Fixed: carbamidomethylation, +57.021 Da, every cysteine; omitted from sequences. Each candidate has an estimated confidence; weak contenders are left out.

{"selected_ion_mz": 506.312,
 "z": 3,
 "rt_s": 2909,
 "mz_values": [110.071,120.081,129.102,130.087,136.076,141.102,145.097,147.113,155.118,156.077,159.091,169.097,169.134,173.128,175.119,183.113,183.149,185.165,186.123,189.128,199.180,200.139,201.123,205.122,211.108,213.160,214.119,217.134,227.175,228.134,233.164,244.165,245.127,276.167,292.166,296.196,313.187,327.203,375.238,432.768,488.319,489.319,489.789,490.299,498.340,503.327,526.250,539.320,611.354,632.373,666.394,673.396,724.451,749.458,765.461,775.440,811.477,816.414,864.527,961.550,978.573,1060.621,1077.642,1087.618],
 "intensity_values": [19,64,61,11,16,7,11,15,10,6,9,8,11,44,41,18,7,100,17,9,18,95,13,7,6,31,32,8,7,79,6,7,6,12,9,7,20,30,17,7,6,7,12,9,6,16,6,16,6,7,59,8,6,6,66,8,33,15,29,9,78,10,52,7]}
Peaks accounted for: immonium Y = 136.076 | internal VT-CO = 173.128 | y1 = 175.119 | internal VT-H2O = 183.113 | a2 = 185.165 | internal VN-CO = 186.123 | internal LN-CO = 200.139 | internal VT = 201.123 | b2 = 213.160 | internal VN = 214.119 | internal LN = 228.134 | y2 = 276.167 | internal YK = 292.166 | internal VNV = 313.187 | b3 = 327.203 | y3 = 375.238 | y7 2+ = 432.768 | y8 2+ = 489.789 | internal VVYK = 490.299 | y4 = 503.327 | y9 2+ = 539.320 | y5 = 666.394 | y6 = 765.461 | y7 = 864.527 | y8-NH3 = 961.550 | y8 = 978.573 | y9-NH3 = 1060.621 | y9 = 1077.642
Best match: VLNIVNVVYKVTR
Confidence in the match: 0.99
Explained intensity: 68%
Bonds covered: 11 of 12
Measured neutral mass: 1515.914 Da
Order taken from the database: V1-L2

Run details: Note that fragmentation was by HCD. Material: synthetic peptides.